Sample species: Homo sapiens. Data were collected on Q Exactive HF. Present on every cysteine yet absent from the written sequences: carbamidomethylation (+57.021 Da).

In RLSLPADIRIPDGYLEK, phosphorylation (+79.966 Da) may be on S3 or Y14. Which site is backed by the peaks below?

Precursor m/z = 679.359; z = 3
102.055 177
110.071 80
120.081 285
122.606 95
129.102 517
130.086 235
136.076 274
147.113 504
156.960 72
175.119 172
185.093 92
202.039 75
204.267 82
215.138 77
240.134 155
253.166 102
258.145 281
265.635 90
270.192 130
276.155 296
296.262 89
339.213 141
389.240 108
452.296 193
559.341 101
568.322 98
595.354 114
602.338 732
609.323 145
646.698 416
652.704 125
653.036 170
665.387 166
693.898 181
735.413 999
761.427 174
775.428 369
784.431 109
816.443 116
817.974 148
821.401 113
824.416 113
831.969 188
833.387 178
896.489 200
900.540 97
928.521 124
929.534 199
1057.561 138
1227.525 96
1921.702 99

Ion evidence (y10(2+) at 602.338, y5 at 609.323 and b7 at 833.387) fits S3, not Y14. Site: S3. Peptide: RLS[Phospho]LPADIRIPDGYLEK.

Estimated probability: 0.99
Matched peaks: imm(E) = 102.055, y1-H2O = 129.102, y1-NH3 = 130.086, imm(Y) = 136.076, y1 = 147.113, b2-NH3 = 253.166, y2-H2O = 258.145, b2 = 270.192, y2 = 276.155, b3-H3PO4 = 339.213, y3 = 389.240, b4-H3PO4 = 452.296, b10-H3PO4(2+) = 559.341, y10(2+) = 602.338, y5 = 609.323, prec-H3PO4(3+) = 646.698, b12-H3PO4(2+) = 665.387, b13-H3PO4(2+) = 693.898, b7-H3PO4 = 735.413, b14-H3PO4(2+) = 775.428, y7 = 821.401, b14(2+) = 824.416, b15-H3PO4(2+) = 831.969, b7 = 833.387, b16-H3PO4(2+) = 896.489